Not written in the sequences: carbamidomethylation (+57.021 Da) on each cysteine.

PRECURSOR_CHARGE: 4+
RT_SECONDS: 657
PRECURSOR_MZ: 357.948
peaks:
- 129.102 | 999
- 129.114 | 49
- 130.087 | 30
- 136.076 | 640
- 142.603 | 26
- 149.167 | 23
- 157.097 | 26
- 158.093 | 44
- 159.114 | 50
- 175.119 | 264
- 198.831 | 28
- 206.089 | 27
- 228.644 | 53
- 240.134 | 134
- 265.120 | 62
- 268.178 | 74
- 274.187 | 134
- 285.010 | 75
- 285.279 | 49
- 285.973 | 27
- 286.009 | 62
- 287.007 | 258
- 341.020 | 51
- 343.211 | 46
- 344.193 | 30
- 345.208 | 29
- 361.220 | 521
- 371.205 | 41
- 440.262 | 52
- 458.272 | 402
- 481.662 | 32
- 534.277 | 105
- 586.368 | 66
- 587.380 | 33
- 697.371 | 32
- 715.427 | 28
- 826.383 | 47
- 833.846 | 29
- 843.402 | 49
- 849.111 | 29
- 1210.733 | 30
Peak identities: y1 +R 175.119; y2 +V 274.187; y3 +S 361.220; y4 +P 458.272; y5 +K 586.368; y1-17 158.093; y3-18 343.211; y3-17 344.193; y4-18 440.262; b2-17 268.178; b4-17 534.277; b6-17 826.383; immonium R 129.114; immonium Y 136.076
Top hit: KREHYEKPSVR
P(correct): 99%
Calculated monoisotopic mass: 1427.7633 Da
Explained intensity: 52%
Bonds covered: 5 of 10
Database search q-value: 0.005
Neutral mass: 1427.763 Da

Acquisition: Digest: trypsin. The peptide ions were fragmented by HCD; the mass spectrometer was Q Exactive HF.